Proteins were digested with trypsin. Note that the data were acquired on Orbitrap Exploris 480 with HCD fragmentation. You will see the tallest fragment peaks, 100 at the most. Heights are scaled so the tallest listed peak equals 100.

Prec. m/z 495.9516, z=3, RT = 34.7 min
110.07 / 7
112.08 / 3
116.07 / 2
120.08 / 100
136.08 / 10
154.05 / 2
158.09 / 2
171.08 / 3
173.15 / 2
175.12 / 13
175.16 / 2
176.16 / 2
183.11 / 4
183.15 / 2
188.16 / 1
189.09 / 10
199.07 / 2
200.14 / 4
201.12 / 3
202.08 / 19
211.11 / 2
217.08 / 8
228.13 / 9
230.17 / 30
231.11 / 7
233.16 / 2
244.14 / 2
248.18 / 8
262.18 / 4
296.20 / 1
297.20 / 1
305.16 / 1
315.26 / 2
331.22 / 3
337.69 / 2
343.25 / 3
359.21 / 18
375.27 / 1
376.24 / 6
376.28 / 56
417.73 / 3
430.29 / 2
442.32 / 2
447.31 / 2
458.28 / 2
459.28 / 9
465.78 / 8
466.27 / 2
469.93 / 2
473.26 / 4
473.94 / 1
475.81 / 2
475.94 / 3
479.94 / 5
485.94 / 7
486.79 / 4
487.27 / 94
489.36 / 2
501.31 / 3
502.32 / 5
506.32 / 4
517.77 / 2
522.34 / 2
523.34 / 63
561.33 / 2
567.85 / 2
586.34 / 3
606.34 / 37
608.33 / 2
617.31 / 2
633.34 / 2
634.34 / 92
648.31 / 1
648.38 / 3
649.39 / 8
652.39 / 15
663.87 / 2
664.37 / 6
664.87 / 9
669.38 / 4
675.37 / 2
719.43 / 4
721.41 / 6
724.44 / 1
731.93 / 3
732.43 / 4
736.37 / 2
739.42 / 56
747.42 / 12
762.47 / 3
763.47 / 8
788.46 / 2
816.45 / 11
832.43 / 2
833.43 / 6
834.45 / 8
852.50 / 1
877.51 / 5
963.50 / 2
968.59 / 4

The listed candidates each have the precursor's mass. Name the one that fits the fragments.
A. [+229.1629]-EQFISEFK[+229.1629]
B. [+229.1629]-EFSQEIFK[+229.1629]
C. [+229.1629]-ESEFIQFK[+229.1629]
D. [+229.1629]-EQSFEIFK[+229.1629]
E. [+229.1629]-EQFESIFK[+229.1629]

Best fit: A
Matches (b and y ions) = 12 for A, 5 for B, 5 for C, 6 for D and 8 for E.

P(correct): 99%
Interpreted peaks: 376.28 = y1+ | 523.34 = y2+ | 262.18 = y2++ | 652.39 = y3+ | 739.42 = y4+ | 852.50 = y5+ | 359.21 = b1+ | 487.27 = b2+ | 634.34 = b3+ | 747.42 = b4+ | 834.45 = b5+ | 963.50 = b6+ | 506.32 = y2-NH3+ | 721.41 = y4-H2O+ | 617.31 = b3-NH3+ | 816.45 = b5-H2O+ | 331.22 = a1+ | 459.28 = a2+ | 606.34 = a3+ | 719.43 = a4+ | 183.11 = IS-H2O internal | 189.09 = SE-CO internal | 199.07 = SE-H2O internal | 201.12 = IS internal | 217.08 = SE internal | 120.08 = F immonium | 230.17 = intact tag